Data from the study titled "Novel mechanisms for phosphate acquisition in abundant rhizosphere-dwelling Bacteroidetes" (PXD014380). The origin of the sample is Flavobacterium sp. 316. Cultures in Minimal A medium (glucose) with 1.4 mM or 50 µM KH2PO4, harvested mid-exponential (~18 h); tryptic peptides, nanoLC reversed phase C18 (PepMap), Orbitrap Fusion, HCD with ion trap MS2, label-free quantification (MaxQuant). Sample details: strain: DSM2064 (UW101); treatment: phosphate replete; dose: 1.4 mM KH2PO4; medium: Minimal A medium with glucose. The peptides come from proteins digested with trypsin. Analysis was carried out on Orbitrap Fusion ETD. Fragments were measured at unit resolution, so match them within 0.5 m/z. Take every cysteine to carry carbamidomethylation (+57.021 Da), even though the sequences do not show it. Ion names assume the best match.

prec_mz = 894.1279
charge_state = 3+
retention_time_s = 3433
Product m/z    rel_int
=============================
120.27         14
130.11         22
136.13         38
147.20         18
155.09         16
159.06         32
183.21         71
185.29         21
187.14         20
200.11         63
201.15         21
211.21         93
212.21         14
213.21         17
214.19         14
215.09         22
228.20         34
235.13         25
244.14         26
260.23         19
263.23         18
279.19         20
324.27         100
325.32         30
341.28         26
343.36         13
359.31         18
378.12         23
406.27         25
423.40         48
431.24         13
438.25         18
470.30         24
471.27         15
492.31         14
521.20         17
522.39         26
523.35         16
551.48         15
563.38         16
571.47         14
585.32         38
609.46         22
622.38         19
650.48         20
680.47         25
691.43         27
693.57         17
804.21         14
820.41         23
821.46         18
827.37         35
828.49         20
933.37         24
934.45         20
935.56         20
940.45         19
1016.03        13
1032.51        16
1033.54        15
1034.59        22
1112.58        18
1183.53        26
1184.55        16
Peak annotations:
- y1, 147.20
- y2, 260.23
- y3, 359.31
- y4, 522.39
- y5, 609.46
- y6, 680.47
- y7, 827.37
- y18^2, 1016.03
- b2, 228.20
- b4, 438.25
- b5, 551.48
- b6, 650.48
- y1-NH3, 130.11
- b2-NH3, 211.21
- a2, 200.11
- immonium F, 120.27
- immonium Y, 136.13
- immonium W, 159.06
- y7 M+1, 828.49
Ranking:
1. NLPIIVPGWEDSTM[Oxidation]GNIFASYVIK: 95%
Mods: oxidation on M14 | Elemental formula: C124H190N28O36S | Precursor error: +0.0 ppm | Intensity explained: 34% | Observed mass: 2679.362 Da | Order taken from the database: N1-L2, P3-I4, P7-I17